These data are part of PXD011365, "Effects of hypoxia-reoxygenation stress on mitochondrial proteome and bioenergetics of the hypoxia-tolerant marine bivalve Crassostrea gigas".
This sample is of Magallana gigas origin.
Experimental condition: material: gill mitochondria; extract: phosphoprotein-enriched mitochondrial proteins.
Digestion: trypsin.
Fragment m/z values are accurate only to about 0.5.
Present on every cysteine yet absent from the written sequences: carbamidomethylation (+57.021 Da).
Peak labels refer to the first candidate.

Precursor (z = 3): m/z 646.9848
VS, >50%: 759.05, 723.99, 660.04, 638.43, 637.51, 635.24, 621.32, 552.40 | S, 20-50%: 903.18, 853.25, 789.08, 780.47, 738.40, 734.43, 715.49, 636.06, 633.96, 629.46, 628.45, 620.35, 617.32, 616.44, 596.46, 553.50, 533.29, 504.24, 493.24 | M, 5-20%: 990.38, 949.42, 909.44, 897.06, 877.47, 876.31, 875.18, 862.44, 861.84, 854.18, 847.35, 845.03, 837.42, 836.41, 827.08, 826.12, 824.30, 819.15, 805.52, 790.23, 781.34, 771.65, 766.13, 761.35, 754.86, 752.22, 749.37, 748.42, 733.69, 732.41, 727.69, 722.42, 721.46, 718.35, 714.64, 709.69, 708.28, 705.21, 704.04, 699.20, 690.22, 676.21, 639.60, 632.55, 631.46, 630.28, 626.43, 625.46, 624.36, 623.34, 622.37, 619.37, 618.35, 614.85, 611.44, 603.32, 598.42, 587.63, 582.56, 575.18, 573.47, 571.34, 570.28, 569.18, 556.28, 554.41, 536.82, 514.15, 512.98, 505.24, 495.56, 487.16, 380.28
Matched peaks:
- 533.29: y_5
- 620.35: y_6 +S
- 748.42: y_7 +Q
- 876.31: y_8 +Q
- 990.38: y_9 +N
- 552.40: y_10^2 +L
- 616.44: y_11^2 +Q
- 660.04: y_12^2 +S
- 723.99: y_13^2 +Q
- 780.47: y_14^2 +I
- 380.28: b_3 +SEY
- 493.24: b_4 +I
- 621.32: b_5 +Q
- 708.28: b_6 +S
- 836.41: b_7 +Q
- 949.42: b_8 +L
- 596.46: b_10^2 +NQ
- 704.04: b_12^2 +QS
- 732.41: b_13^2 +G
- 897.06: b_16^2 +DIT
- 622.37: b_5 isotope
- 749.37: y_7 isotope
- 837.42: b_7 isotope
- 877.47: y_8 isotope
Candidate: SEYIQSQLNQQSGDITK
P(correct): 99%
PTMs: none
Theoretical neutral mass: 1937.9330 Da
Precursor error: -0.2 ppm
Share of listed intensity explained: 32%
Bonds covered: 12 of 16
Source protein: Uncharacterized protein (A0A8W8KMN9)
Residues: 202-218